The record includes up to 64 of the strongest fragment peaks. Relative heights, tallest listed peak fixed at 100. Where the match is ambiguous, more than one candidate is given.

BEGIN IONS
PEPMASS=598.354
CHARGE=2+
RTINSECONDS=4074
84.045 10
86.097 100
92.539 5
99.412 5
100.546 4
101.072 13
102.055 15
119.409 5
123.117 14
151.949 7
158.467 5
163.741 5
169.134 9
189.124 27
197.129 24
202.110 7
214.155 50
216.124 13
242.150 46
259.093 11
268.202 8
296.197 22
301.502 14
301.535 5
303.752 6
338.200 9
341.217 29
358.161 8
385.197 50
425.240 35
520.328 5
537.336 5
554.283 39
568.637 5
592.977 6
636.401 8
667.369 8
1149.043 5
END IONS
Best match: (cam)-ALVPVVEELLG
Probability: 0.55
Observed mass: 1194.693 Da
Matched peaks: 84.045 immonium E-H2O, 86.097 immonium L/I, 101.072 a1, 102.055 immonium E, 169.134 int VP-CO, 189.124 y2, 197.129 int VP, 214.155 a2, 242.150 b2, 259.093 int EE, 296.197 int VPV, 341.217 b3, 358.161 int VEE, 425.240 int PVVE, 537.336 b5, 554.283 int PVVEE, 636.401 b6, 667.369 int PVVEEL

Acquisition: Sample organism: Streptomyces peucetius subsp. caesius. Biomass lysed in SDS buffer, chloroform-methanol precipitation, RapiGest, DTT/iodoacetamide, trypsin digestion, StageTip C18 desalting; nanoLC (HSS T3 C18) on Q Exactive HF, positive DDA, MaxQuant LFQ. For digestion, trypsin was used. Setup: Q Exactive HF, HCD.